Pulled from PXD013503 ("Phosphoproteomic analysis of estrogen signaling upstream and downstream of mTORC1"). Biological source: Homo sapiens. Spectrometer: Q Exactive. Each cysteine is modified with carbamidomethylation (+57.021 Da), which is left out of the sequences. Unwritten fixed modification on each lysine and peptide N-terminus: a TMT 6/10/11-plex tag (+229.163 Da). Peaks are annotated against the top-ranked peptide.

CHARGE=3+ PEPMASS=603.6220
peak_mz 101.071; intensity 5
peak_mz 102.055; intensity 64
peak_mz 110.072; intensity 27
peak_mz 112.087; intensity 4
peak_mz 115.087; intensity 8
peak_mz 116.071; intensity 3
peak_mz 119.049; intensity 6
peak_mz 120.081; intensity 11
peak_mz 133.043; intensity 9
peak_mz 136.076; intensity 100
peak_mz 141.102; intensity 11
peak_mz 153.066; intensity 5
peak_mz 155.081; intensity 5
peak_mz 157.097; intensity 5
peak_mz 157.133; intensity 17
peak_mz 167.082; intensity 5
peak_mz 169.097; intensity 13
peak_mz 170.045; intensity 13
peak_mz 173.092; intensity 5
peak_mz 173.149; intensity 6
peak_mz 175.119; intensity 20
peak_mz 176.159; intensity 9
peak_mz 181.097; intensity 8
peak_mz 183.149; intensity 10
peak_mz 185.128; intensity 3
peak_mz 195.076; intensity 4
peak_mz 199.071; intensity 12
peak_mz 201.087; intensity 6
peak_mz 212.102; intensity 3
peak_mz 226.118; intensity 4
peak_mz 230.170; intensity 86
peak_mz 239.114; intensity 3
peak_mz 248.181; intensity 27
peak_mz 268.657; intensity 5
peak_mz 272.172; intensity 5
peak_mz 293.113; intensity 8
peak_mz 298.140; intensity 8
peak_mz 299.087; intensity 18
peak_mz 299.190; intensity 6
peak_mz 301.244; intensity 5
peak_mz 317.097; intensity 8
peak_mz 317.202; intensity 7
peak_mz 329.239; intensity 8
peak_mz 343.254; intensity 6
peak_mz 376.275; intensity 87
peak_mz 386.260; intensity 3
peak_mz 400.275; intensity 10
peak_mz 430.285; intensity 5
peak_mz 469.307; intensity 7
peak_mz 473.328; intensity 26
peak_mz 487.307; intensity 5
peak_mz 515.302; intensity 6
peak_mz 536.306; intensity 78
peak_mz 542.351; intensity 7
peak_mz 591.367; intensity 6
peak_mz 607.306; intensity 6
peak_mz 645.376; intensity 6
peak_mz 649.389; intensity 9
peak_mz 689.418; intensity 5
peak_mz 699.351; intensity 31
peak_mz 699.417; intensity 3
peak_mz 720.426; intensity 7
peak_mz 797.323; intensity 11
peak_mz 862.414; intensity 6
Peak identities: 102.06 (imm E); 133.04 (imm C(cam)); 136.08 (imm Y); 230.17 (tag ion); 268.66 (y2++); 301.24 (a1); 329.24 (b1); 376.28 (y1); 400.28 (b2); 487.31 (a3); 515.30 (b3); 536.31 (y2); 649.39 (y3); 699.35 (b5-H3PO4); 720.43 (y4); 797.32 (b5); 862.41 (b6-H3PO4)
Sequence: VADS(+79.97)DYEAICK
Estimated confidence: near certain, 99%
Other contenders: -
Chemical formula: C69[13C]8H124N15[15N]2O28PS
Monoisotopic mass: 1807.8469 Da
Error: -1.5 ppm
Explained intensity: 57%
Precursor neutral mass: 1807.844 Da